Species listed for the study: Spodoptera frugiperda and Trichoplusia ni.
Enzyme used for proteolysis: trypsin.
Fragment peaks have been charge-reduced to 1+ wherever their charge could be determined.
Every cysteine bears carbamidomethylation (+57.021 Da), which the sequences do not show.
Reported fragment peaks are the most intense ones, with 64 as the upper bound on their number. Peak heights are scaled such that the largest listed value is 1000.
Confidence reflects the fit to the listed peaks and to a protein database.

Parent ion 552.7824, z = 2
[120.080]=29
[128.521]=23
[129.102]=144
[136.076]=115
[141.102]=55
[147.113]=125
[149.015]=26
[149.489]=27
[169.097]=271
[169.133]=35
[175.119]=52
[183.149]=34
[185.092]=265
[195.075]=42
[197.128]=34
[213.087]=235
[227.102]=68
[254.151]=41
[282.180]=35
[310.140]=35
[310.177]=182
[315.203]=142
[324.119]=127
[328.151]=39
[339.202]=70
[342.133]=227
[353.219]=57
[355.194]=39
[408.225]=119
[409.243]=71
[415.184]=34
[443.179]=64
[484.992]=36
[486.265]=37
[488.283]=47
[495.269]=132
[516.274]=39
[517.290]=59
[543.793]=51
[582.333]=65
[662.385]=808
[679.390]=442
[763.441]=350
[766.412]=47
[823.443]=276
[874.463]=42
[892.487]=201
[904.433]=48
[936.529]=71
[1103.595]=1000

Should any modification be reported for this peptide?
None.

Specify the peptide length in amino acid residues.
10 residues long.

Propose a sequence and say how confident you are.
1. DPETPGVVYK	99%

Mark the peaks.
662.385 -> y6 | 763.441 -> y7 | 185.092 -> a2 | 213.087 -> b2 | 342.133 -> b3 | 892.487 -> y8 | 310.177 -> y2 | 129.102 -> y1-H2O | 495.269 -> y9++ | 324.119 -> b3-H2O | 147.113 -> y1 | 136.076 -> immonium Y | 409.243 -> y3 | 227.102 -> int. PE | 443.179 -> b4 | 353.219 -> int. PGVV | 874.463 -> y8-H2O | 195.075 -> b2-H2O | 254.151 -> int. PGV | 328.151 -> int. PET | 486.265 -> y9-H2O++ | 310.140 -> int. PET-H2O | 415.184 -> a4

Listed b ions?
b2, b3 and b4.